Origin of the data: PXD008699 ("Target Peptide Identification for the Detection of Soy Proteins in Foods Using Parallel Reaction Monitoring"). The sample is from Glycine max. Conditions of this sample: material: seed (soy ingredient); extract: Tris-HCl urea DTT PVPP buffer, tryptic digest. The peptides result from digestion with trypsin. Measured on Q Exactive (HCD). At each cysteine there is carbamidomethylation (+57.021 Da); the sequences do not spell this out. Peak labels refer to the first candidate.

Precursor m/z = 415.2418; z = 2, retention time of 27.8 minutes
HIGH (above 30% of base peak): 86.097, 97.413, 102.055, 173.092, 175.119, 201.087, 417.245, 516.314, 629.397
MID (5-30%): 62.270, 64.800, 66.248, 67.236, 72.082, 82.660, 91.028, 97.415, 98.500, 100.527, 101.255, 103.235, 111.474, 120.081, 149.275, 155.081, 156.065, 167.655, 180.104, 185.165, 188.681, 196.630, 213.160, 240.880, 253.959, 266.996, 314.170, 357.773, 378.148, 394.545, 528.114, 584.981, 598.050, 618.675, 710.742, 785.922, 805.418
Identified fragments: b2 (201.09) | a2 (173.09) | y5 (629.40) | y3 (417.25) | imm. L/I (86.10) | y4 (516.31) | y1 (175.12) | imm. E (102.06) | int. LV (213.16) | b3 (314.17) | imm. V (72.08) | int. LV-CO (185.17)
Sequence: AELVLER (90%)
Elemental formula: C36H64N10O12
Calculated mass: 828.4705 Da
Error: -1.8 ppm
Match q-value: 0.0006
Neutral mass: 828.469 Da
Order not fixed by the main ion series: A1-E2, L5-E6